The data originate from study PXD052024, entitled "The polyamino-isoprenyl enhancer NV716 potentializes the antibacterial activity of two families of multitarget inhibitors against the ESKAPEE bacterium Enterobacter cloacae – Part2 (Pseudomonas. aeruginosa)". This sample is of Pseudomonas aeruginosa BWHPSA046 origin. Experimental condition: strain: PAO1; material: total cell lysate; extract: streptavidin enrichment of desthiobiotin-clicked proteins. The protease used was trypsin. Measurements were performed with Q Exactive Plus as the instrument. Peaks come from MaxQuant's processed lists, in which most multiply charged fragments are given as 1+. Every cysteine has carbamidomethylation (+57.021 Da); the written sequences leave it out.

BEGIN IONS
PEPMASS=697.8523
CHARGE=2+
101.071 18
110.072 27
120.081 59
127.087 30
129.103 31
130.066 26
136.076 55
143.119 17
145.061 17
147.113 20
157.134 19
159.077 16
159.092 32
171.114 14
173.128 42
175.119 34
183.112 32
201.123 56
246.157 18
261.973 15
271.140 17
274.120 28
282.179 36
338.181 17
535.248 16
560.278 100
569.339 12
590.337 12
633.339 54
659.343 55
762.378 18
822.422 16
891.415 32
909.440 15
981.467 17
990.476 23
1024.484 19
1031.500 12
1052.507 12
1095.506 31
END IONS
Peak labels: 147.113 y1 +K; 633.339 y5; 909.440 y7 +FE; 1024.484 y8 +D; 1095.506 y9 +A; 201.123 b2 +VT; 762.378 b7; 129.103 y1-H2O; 569.339 y5-CH4SO; 183.112 b2-H2O; 282.179 b3-H2O; 173.128 a2; 120.081 immonium F
Proposed sequence: VTVADFEPM[Oxidation]K[Carbamyl]AK
Assignment confidence: fairly high
Modified residues: oxidation on M9 and carbamylation on K10
Molecular formula: C61H99N15O20S
Calculated monoisotopic mass: 1393.6912 Da
Precursor error: -0.8 ppm
Share of listed intensity explained: 38%
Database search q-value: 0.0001
Protein: NAD-specific glutamate dehydrogenase (gdhB, Q9HZE0)
Position in protein: 187-198
Neutral mass: 1393.690 Da
Order not fixed by the main ion series: V1-T2, F6-E7, P8-A11